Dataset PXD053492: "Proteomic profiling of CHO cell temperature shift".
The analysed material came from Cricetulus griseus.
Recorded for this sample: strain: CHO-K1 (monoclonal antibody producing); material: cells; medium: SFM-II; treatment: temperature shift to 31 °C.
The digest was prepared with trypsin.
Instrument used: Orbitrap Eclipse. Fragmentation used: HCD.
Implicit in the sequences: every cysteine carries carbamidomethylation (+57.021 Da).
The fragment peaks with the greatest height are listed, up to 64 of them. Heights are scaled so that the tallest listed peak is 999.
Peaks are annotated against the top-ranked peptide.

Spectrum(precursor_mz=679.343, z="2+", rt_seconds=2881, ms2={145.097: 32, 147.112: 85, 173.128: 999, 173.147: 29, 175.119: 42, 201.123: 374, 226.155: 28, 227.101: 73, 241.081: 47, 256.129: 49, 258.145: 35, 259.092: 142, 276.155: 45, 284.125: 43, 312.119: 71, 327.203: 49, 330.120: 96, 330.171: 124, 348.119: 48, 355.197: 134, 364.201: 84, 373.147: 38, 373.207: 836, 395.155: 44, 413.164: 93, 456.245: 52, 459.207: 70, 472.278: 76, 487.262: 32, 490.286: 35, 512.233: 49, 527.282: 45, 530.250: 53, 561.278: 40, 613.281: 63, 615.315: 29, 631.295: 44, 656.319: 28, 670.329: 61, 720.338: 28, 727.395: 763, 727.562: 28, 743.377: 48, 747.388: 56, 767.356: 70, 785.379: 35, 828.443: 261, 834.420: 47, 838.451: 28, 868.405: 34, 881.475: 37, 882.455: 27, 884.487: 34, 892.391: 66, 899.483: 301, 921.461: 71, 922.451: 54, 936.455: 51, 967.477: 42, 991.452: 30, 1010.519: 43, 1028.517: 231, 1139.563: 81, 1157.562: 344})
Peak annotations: 147.112 = y1 +K; 276.155 = y2 +E; 373.207 = y3 +P; 472.278 = y4 +V; 727.395 = y7 +PSA; 364.201 = y7++; 828.443 = y8 +T; 899.483 = y9 +A; 1028.517 = y10 +E; 1157.562 = y11 +E; 201.123 = b2 +SI; 459.207 = b4 +EE; 530.250 = b5 +A; 631.295 = b6 +T; 258.145 = y2-H2O; 355.197 = y3-H2O; 881.475 = y9-H2O; 882.455 = y9-NH3; 1010.519 = y10-H2O; 1139.563 = y11-H2O; 512.233 = b5-H2O; 613.281 = b6-H2O; 868.405 = b9-H2O; 967.477 = b10-H2O; 173.128 = a2; 670.329 = precursor-H2O++; 227.101 = internal PE; 241.081 = internal EE-H2O; 256.129 = internal PSA; 259.092 = internal EE
Call: SIEEATPSAVPEK (99%)
Elemental formula: C58H96N14O23 | Theoretical neutral mass: 1356.6773 Da | Cleavages seen: 9 of 12 | Neutral mass: 1356.671 Da